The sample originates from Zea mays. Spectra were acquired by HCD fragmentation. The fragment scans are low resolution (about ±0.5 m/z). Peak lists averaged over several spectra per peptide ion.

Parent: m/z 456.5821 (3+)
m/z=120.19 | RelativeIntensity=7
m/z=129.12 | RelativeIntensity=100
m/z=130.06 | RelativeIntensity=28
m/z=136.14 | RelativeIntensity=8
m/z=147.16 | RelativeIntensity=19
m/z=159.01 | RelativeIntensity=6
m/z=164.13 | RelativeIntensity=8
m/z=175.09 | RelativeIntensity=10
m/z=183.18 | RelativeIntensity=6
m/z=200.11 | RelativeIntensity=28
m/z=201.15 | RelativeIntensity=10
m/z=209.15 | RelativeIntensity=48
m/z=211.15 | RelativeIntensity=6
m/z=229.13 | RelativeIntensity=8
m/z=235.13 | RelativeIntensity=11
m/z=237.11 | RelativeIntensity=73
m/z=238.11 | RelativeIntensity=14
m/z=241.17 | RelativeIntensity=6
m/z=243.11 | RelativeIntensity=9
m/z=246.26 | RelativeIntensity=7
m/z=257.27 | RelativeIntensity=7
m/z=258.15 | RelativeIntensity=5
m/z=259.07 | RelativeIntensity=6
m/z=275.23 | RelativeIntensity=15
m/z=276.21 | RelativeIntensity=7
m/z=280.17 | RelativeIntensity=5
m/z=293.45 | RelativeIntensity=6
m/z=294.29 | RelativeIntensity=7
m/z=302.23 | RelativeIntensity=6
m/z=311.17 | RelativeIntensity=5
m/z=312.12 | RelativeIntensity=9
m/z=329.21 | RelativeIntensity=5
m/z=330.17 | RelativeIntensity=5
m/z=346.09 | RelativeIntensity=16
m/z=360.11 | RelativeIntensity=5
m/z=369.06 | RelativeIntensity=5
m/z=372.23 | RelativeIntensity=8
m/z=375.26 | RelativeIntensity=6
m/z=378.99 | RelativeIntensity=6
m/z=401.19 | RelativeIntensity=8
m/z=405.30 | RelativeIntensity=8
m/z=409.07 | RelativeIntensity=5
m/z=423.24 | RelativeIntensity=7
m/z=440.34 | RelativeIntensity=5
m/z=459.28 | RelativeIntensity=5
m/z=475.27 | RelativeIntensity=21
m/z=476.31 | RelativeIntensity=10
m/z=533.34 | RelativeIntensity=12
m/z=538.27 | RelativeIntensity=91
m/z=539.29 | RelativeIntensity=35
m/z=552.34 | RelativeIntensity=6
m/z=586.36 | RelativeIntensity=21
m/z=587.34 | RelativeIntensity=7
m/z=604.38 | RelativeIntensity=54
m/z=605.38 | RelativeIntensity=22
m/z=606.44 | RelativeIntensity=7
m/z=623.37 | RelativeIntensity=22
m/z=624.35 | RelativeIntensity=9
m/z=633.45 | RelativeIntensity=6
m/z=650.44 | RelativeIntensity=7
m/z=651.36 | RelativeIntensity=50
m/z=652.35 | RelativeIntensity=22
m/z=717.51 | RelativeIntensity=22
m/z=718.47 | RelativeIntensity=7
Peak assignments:
y1-H2O	129.12
b4	538.27
b2	237.11
y5	604.38
b5	651.36
a2	209.15
b4 M+1	539.29
y5 M+1	605.38
b5 M+1	652.35
y6	717.51
y5-H2O	586.36
y4	475.27
y1	147.16
y2	275.23
b3	423.24
y2-H2O	257.27
y6 M+1	718.47
y3-NH3	329.21
Sequence: HVWDIIEEAKK (99%)
Formula: C63H98N16O18 | Theoretical neutral mass: 1366.7245 Da | Explained intensity: 61% | Order not shown by the fragments: H1-V2, E8-A9